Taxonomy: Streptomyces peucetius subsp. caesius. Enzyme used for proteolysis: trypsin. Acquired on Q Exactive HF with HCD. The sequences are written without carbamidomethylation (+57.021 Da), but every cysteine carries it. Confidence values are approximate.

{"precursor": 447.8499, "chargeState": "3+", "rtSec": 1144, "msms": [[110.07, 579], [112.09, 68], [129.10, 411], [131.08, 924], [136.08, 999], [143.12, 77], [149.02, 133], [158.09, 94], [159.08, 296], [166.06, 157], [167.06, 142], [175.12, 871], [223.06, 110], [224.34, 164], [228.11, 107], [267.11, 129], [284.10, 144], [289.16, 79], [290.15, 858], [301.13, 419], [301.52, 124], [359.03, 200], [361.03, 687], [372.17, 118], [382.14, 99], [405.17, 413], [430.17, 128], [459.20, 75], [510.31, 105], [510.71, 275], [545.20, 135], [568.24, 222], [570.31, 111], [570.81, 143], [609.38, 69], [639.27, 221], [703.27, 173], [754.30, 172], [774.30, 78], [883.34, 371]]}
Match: SAYHEDAYDDR, probability 0.99
Mods: none | Chemical formula: C56H76N16O23 | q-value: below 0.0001 | Neutral mass: 1340.528 Da | Stretches of unproven order: S1-A2
Ions assigned:
- 136.08: Y immonium
- 131.08: a2
- 175.12: y1
- 290.15: y2
- 110.07: H immonium
- 301.13: internal-YH
- 405.17: y3
- 883.34: y7
- 159.08: b2
- 510.71: y8^2
- 568.24: y4
- 639.27: y5
- 703.27: b6
- 754.30: y6
- 545.20: internal-YHED
- 267.11: internal-HE
- 430.17: internal-YHE
- 372.17: internal-AYH
- 382.14: internal-HED
- 158.09: y1-NH3
- 774.30: b7
- 459.20: b4
- 112.09: R-NH3 immonium